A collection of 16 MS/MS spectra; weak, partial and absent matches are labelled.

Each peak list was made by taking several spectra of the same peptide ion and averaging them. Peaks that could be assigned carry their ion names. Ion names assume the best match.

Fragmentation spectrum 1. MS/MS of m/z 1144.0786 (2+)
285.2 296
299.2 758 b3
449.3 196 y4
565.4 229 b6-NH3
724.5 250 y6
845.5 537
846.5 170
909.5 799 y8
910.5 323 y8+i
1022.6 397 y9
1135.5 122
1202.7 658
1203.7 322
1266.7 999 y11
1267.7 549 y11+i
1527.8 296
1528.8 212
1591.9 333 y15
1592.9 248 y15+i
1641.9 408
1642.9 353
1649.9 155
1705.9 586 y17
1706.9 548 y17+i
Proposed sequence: IGQVAIGGPGGNPFLGQQM[Oxidation]SSQK
Conf.: 90%
Modifications: oxidation on M19; Monoisotopic mass: 2286.1427 Da; Share of listed intensity explained: 64%

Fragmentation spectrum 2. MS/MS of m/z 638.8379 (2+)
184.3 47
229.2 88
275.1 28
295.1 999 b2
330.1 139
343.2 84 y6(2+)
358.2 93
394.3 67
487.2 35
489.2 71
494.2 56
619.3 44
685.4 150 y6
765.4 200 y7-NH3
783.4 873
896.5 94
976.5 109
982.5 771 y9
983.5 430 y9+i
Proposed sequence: FFSLPALNDPR
Conf.: 60%

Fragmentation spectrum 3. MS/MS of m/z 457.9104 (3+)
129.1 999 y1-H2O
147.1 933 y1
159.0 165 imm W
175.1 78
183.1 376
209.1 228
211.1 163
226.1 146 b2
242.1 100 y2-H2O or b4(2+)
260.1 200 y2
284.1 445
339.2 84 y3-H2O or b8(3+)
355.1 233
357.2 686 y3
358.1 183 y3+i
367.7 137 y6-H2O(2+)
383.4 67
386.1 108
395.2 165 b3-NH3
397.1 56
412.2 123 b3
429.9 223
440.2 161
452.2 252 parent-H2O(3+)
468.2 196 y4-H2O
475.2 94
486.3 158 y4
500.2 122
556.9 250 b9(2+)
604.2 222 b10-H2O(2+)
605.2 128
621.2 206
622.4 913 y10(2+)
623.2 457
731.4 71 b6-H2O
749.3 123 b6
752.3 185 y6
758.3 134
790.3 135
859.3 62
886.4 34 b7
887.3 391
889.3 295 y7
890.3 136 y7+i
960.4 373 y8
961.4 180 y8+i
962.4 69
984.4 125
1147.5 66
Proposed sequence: KPWAHEHEPLK
Conf.: 99%
Modifications: none; Monoisotopic mass: 1370.7095 Da; Share of listed intensity explained: 64%; From protein: NADP-dependent malic enzyme, chloroplastic (MOD1, P16243)

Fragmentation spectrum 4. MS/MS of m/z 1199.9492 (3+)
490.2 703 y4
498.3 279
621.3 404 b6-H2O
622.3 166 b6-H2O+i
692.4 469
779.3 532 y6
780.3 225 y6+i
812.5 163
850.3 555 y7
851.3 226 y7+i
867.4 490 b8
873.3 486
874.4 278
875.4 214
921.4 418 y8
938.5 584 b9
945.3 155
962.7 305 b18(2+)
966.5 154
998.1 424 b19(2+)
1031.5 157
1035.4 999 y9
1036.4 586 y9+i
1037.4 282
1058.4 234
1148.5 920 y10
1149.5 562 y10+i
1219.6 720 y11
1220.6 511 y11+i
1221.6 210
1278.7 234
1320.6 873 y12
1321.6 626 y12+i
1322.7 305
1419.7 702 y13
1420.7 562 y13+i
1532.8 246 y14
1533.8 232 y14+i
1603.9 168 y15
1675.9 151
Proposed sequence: FVPVPVEVAPELMASEDIAAIVTALNAAC[Carbamidomethyl]EAPFR
Conf.: 90%
Modifications: carbamidomethylation on C29; Monoisotopic mass: 3596.8259 Da; Share of listed intensity explained: 77%; From protein: DIMBOA UDP-glucosyltransferase BX8 (Bx8, Q8W2B7)

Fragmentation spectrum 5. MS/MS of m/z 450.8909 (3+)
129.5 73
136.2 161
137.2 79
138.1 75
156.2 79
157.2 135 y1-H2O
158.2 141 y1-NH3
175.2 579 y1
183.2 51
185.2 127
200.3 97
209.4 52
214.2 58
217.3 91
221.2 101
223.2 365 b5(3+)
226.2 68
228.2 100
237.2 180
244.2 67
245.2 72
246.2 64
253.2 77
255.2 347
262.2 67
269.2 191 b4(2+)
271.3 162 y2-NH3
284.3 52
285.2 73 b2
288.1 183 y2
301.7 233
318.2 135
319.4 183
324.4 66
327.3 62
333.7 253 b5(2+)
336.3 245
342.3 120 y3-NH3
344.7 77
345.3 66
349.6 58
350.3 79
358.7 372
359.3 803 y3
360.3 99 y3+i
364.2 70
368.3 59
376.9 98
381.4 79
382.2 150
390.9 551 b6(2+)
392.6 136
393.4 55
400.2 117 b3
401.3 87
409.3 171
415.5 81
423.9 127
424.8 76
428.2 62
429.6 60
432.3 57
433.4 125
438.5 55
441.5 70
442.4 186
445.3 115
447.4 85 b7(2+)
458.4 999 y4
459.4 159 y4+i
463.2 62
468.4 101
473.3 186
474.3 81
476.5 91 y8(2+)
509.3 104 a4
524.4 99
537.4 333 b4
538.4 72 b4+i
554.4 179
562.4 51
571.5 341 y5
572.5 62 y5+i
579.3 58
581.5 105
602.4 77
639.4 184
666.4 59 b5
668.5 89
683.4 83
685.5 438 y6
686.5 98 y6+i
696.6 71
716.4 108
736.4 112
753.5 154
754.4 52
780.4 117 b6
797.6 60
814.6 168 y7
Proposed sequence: HM[Oxidation]DHENIVAIR
Conf.: 99%
Modifications: oxidation on M2; Monoisotopic mass: 1349.6510 Da; Share of listed intensity explained: 48%

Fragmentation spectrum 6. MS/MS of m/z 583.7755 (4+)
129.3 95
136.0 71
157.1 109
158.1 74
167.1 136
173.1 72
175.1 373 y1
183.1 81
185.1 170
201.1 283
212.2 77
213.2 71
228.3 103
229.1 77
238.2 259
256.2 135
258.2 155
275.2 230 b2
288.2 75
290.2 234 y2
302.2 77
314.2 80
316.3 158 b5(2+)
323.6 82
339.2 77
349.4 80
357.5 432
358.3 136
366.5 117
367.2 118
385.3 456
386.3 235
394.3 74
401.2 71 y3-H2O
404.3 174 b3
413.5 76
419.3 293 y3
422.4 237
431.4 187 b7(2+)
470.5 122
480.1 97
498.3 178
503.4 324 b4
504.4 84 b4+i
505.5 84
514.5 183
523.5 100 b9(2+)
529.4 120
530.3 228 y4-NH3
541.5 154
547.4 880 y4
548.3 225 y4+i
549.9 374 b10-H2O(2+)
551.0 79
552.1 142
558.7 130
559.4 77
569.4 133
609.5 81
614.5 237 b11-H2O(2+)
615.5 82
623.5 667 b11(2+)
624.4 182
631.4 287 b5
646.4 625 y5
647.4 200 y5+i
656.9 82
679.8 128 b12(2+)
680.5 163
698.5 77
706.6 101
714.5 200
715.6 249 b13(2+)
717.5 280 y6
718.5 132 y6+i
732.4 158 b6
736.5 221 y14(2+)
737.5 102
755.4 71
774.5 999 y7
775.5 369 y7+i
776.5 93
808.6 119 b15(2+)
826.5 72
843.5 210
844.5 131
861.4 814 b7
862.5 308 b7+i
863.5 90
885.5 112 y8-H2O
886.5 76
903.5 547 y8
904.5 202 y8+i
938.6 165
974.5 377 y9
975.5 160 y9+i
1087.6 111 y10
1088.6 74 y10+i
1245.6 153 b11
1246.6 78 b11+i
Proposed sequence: HHEVQTEPSAELAEGAVQEDR
Conf.: 99%
Modifications: none; Monoisotopic mass: 2331.0727 Da; Share of listed intensity explained: 60%

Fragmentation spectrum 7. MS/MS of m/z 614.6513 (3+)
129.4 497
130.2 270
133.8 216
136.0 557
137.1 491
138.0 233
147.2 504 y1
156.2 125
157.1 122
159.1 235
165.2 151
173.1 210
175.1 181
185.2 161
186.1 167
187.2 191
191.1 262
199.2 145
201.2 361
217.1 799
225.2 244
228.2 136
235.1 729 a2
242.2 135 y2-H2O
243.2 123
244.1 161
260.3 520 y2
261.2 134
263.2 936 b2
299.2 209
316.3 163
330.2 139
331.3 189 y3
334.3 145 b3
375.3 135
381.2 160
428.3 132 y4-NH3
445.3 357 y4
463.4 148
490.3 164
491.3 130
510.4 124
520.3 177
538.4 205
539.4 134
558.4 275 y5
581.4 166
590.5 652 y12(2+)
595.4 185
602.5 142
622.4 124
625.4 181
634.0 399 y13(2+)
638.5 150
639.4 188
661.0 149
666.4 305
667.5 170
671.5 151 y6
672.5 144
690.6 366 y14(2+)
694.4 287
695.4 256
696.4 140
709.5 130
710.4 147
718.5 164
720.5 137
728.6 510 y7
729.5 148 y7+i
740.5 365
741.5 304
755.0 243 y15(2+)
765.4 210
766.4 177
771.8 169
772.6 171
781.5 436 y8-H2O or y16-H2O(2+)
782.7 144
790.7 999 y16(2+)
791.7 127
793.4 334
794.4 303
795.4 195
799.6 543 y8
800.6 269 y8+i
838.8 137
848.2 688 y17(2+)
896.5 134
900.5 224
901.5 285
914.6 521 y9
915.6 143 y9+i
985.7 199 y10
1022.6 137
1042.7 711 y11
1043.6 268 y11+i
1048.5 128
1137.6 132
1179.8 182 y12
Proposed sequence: FDAELSHGAN[Deamidated]AGLINALK
Conf.: 99%
Modifications: deamidation on N10; Monoisotopic mass: 1840.9319 Da; Share of listed intensity explained: 43%

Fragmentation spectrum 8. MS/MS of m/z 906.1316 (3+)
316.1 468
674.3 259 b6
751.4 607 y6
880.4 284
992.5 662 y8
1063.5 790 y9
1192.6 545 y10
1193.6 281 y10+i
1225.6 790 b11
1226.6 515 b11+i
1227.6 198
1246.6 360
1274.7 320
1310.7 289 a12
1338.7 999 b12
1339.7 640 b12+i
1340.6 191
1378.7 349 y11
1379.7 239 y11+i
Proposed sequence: GTM[Oxidation]VIRPYGYAIWEAIQDYLNVK
Conf.: 90%
Modifications: oxidation on M3; Monoisotopic mass: 2715.3731 Da; Share of listed intensity explained: 79%

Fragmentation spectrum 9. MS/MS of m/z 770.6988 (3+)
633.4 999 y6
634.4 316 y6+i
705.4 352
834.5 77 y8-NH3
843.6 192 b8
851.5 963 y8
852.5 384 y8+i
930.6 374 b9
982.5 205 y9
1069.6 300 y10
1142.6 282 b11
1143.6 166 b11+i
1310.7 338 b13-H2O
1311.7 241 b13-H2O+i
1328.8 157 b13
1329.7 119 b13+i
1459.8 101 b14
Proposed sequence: GAITSIHYSPDVSMFASADANR
Conf.: 90%
Modifications: none; Monoisotopic mass: 2309.0746 Da; Share of listed intensity explained: 94%

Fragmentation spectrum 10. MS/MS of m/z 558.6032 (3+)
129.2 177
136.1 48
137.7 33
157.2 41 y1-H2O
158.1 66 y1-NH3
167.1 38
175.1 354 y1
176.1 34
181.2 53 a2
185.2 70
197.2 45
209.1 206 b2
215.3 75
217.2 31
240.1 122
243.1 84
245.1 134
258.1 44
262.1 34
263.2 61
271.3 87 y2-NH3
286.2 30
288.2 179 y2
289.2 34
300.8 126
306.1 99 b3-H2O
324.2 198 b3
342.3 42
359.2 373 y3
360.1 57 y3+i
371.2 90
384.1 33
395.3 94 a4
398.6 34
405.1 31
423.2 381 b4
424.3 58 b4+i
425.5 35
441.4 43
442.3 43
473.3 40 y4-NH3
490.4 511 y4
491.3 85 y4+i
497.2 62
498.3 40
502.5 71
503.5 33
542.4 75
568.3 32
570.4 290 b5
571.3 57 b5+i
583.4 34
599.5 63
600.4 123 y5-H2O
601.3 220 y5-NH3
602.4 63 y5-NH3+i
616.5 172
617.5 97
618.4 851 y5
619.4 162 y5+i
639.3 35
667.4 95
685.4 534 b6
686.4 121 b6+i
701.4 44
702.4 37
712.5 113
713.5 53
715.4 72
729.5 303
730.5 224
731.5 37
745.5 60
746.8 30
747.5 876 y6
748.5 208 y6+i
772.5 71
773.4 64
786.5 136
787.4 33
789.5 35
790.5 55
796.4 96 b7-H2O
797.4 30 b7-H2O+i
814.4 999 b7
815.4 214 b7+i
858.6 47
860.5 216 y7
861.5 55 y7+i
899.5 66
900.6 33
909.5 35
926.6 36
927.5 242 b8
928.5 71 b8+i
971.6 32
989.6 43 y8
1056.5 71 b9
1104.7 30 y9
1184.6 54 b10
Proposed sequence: HADVFDELEQMALR
Conf.: 99%
Modifications: none; Monoisotopic mass: 1672.7879 Da; Share of listed intensity explained: 68%

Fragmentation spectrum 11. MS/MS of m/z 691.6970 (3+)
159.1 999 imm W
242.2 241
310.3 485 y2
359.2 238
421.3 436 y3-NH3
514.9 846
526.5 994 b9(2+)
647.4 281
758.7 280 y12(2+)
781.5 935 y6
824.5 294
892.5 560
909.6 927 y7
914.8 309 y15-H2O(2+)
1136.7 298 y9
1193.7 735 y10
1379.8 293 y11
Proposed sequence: KVEISHWGNIQITEQYK
Conf.: 99%
Modifications: none; Monoisotopic mass: 2072.0691 Da; Share of listed intensity explained: 73%

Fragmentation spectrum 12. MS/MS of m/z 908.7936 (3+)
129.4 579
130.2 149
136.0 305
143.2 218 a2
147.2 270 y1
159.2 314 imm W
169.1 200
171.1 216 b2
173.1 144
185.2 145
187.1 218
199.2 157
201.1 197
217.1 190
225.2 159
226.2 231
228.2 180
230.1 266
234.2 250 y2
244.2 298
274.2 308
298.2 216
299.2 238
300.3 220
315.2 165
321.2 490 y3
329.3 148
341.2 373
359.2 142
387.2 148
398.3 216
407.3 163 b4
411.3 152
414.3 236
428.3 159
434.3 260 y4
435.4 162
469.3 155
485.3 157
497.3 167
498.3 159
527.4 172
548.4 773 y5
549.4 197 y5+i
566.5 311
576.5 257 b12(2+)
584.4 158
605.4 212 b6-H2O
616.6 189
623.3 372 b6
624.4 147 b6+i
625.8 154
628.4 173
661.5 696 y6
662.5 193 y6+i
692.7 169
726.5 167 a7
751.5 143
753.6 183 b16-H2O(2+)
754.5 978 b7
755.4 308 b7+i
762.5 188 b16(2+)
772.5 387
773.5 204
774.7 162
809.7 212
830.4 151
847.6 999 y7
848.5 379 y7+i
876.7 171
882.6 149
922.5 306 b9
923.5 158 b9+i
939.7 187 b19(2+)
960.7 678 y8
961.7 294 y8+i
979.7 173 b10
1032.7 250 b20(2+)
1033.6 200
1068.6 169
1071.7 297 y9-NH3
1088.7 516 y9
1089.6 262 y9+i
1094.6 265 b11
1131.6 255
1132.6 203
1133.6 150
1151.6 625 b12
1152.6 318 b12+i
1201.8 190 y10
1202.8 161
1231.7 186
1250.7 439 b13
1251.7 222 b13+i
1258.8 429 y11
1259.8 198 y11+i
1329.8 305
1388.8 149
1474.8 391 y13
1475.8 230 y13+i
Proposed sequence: GIVHSEMPAGDGVSEGLQLWINLSSK
Conf.: 99%
Modifications: none; Monoisotopic mass: 2723.3589 Da; Share of listed intensity explained: 56%

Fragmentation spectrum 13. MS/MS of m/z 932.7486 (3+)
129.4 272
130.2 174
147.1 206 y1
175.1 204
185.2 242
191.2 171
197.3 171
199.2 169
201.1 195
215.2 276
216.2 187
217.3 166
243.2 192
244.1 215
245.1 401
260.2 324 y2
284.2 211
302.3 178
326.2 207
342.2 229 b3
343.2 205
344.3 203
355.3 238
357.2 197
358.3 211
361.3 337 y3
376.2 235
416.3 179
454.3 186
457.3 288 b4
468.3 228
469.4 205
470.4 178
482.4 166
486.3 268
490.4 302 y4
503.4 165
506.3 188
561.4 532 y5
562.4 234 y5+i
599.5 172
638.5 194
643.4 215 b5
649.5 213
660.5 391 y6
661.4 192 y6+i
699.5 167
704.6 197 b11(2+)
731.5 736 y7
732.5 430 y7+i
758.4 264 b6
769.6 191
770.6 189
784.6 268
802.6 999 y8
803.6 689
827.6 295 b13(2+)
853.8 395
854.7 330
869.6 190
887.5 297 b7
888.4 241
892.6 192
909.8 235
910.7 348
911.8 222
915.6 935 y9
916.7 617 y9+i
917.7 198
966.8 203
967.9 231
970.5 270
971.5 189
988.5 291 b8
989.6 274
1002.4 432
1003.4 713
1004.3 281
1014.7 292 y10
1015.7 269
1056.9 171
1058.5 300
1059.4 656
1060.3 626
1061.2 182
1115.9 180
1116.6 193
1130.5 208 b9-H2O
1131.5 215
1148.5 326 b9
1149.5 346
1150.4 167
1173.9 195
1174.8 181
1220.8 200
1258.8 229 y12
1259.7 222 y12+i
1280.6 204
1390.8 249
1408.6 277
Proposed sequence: FGHDWDETC[Carbamidomethyl]MQMDEVLAAVAETIK
Conf.: 99%
Modifications: carbamidomethylation on C9; Monoisotopic mass: 2795.2241 Da; Share of listed intensity explained: 34%

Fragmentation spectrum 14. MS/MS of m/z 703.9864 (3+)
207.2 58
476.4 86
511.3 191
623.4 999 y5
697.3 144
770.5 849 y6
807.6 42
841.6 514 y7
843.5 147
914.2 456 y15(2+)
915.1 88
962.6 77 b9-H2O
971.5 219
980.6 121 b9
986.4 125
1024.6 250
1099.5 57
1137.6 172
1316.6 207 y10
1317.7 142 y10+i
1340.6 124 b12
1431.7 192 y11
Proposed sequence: GLIGSNHDWC[Carbamidomethyl]EAFSTYPR
Conf.: 90%
Modifications: carbamidomethylation on C10; Monoisotopic mass: 2108.9374 Da; Share of listed intensity explained: 70%

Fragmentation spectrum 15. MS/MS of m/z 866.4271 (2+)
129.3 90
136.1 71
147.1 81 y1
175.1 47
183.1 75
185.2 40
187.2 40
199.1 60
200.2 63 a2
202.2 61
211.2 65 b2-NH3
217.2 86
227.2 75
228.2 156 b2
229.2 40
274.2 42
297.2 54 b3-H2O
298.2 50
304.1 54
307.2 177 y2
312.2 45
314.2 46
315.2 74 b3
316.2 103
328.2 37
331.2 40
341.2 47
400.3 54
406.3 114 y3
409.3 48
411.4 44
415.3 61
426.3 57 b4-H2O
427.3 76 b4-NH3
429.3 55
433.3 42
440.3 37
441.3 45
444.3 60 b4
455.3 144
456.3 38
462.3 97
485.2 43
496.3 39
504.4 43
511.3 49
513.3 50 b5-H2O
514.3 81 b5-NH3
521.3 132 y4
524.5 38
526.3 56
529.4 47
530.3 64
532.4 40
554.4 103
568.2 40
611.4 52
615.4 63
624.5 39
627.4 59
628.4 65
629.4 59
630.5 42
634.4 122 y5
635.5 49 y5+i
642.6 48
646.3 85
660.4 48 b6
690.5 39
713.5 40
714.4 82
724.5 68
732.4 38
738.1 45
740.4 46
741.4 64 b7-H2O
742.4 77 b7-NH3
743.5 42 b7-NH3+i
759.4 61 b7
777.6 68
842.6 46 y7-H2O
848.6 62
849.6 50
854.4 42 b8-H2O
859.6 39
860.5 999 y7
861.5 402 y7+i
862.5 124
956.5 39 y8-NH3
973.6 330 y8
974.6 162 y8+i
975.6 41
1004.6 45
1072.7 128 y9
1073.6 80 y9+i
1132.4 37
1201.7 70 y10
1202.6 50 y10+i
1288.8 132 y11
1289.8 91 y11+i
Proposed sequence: INSESEVIPEIDVC[Carbamidomethyl]K
Conf.: 99%
Modifications: carbamidomethylation on C14; Monoisotopic mass: 1730.8397 Da; Share of listed intensity explained: 54%

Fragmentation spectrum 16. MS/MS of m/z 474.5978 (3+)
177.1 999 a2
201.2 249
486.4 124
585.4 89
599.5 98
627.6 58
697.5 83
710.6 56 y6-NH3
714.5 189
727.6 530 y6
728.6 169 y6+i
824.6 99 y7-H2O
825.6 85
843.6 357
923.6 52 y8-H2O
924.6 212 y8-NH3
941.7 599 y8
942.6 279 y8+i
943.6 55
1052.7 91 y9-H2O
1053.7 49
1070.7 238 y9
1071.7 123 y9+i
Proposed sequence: FGFEVDTLRPIK
Conf.: 90%
Modifications: none; Monoisotopic mass: 1420.7715 Da; Share of listed intensity explained: 71%

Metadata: The sample derives from Zea mays. Which fragmentation method? HCD. Fragment tolerance: 0.5 m/z.